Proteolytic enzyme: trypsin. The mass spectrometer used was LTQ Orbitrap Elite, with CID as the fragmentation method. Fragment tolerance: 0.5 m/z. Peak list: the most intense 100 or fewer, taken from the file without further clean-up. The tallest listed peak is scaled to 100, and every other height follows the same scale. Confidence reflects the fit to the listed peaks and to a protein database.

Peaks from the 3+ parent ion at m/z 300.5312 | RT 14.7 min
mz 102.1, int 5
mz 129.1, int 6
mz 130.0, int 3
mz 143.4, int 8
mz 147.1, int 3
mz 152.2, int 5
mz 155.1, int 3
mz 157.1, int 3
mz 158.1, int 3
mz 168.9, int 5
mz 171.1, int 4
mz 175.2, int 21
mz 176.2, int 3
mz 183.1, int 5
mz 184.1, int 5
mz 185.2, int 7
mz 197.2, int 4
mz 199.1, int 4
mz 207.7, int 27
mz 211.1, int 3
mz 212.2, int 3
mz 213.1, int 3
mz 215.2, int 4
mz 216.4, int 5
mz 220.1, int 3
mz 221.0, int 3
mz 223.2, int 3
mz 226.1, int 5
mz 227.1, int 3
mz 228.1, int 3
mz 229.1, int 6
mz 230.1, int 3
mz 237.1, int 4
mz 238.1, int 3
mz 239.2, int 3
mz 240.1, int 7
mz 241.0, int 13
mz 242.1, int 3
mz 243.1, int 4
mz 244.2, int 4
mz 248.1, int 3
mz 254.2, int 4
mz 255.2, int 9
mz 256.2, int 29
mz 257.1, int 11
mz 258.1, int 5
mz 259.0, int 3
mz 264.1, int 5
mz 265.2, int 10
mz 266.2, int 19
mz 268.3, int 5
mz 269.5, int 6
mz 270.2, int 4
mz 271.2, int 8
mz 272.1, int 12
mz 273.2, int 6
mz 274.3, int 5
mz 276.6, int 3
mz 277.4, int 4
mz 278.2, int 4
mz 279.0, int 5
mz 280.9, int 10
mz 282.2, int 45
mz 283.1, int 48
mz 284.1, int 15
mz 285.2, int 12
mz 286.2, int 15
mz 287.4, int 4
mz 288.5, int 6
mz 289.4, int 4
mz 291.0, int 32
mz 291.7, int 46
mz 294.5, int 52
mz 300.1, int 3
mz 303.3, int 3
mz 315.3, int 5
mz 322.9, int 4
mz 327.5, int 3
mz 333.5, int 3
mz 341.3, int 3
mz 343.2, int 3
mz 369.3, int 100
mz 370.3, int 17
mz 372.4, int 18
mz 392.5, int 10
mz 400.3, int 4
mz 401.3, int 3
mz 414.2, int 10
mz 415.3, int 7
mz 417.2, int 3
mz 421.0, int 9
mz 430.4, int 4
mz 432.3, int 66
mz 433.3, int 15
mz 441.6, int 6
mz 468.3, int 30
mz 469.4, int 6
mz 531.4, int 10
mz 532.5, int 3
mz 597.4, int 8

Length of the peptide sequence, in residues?
Peptide length = 7 residues.

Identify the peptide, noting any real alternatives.
RVLVEKR
Probability: 99%

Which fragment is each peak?
y1+ at 175.2, b2+ at 256.2, y4++ at 266.2, y2-NH3+ at 286.2, parent-H2O+++ at 294.5, y2+ at 303.3, a3+ at 341.3, b3+ at 369.3, b3+ iso1 at 370.3, y6++ at 372.4, y3-H2O+ at 414.2, y3+ at 432.3, y3+ iso1 at 433.3, b4+ at 468.3, b4+ iso1 at 469.4, y4+ at 531.4, y4+ iso1 at 532.5, b5+ at 597.4

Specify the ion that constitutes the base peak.
The peak at m/z 369.3 is assigned to b3+, which represents the first 3 residues (RVL), charge 1+.

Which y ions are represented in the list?
y1, y2, y3, y4 and y6.